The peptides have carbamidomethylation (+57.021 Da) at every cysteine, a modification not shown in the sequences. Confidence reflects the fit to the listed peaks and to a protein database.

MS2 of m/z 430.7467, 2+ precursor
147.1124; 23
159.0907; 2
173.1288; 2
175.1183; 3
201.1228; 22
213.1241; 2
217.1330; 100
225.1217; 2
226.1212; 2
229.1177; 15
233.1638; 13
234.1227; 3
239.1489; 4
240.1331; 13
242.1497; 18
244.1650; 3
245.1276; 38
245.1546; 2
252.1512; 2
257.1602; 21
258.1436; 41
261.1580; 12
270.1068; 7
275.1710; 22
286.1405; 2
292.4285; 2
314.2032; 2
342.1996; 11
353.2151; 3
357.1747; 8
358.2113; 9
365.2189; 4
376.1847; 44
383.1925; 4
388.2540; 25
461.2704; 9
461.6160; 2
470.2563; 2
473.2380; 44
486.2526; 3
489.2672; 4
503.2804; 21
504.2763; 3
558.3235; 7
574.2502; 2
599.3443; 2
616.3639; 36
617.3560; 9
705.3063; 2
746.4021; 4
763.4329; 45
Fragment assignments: {"y1": 147.11, "y2": 275.17, "y3": 388.25, "y4": 503.28, "y5": 616.36, "y6": 763.43, "b2": 245.13, "b3": 358.21, "b4": 473.24, "y2-H2O": 257.16, "y2-NH3": 258.14, "y4-NH3": 486.25, "y6-NH3": 746.40, "a2": 217.13, "int(LD-CO)": 201.12, "int(LD)": 229.12, "int(FL-CO)": 233.16, "int(IQ)": 242.15, "int(FL)": 261.16, "int(LDI)": 342.20, "int(DIQ)": 357.17, "int(FLD)": 376.18, "int(LDIQ)": 470.26, "int(FLDI)": 489.27}
Best candidate: PFLDIQK
Posterior probability: 0.99
PTMs: none
Theoretical neutral mass: 859.4804 Da
Precursor error: -1.7 ppm
Explained intensity: 85%
Cleavages seen: 6 of 6
From protein: NADH dehydrogenase [ubiquinone] iron-sulfur protein 5 (NDUFS5, O43920)
Residues: 2-8
Taxon: Homo sapiens
Neutral mass: 859.479 Da

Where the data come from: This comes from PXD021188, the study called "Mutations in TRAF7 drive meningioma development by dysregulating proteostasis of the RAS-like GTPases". Origin (species): Homo sapiens. The sample: material: primary meningeal cells; extract: tryptic digest, total proteome. The protease used was trypsin. Spectrometer: Q Exactive HF.